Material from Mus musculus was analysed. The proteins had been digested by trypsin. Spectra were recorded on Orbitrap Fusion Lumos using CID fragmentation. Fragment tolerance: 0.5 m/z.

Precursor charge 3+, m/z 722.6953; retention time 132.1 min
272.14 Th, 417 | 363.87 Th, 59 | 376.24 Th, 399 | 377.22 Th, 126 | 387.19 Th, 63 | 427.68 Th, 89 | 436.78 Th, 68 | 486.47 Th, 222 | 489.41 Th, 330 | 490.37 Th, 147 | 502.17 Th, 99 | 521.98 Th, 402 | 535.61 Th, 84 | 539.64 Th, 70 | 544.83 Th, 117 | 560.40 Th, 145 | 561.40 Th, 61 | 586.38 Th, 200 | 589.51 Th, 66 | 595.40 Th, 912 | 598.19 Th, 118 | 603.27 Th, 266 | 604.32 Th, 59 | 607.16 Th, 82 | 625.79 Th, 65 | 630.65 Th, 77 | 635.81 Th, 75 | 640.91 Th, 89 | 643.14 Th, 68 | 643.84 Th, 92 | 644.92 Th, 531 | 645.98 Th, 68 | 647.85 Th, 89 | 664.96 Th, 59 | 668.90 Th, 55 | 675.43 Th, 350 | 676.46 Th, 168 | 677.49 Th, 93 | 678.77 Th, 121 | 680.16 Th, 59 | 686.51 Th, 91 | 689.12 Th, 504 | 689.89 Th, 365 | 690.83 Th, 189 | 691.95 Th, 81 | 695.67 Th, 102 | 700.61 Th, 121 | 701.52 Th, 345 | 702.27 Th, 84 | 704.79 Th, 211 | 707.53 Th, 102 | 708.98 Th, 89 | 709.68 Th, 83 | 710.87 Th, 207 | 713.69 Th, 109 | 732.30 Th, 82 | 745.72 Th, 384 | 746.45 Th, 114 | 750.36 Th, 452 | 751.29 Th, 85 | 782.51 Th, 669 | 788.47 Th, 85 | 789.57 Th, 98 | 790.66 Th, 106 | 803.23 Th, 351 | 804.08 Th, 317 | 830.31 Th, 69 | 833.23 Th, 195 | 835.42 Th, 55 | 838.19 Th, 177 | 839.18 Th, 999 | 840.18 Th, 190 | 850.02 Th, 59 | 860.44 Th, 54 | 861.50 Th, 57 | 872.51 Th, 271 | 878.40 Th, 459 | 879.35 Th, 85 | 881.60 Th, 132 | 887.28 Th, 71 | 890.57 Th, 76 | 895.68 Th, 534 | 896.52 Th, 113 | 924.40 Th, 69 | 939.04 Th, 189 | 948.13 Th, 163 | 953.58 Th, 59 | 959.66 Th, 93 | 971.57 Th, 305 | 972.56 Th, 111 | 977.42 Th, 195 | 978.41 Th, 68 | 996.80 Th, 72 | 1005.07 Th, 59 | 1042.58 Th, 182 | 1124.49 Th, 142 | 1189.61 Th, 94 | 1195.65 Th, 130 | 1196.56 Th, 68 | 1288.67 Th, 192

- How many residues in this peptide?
  It has 18 residues.

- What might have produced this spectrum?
  [+229.1629]-IGADGTQVAM[+15.9949]VQFTDDPR
Posterior probability: 99%

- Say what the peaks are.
  y2: 272.14
y3: 387.19
y8^2+: 489.41
y4: 502.17
b9^2+: 521.98
b4: 586.38
b10^2+: 595.40
y10^2+: 598.19
y5: 603.27
y5 isotope: 604.32
b11-18^2+: 635.81
b11^2+: 644.92
y11^2+: 647.85
b12^2+: 708.98
y6: 750.36
y6 isotope: 751.29
b13^2+: 782.51
b14^2+: 833.23
y7-18: 860.44
b7: 872.51
y7: 878.40
y7 isotope: 879.35
b15-18^2+: 881.60
b15^2+: 890.57
b16-18^2+: 939.04
b16^2+: 948.13
b8-18: 953.58
b8: 971.57
b8 isotope: 972.56
y8: 977.42
y8 isotope: 978.41
b9: 1042.58
y9: 1124.49
b10: 1189.61
y10: 1195.65
y10 isotope: 1196.56
b11: 1288.67

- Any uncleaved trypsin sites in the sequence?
  There are none.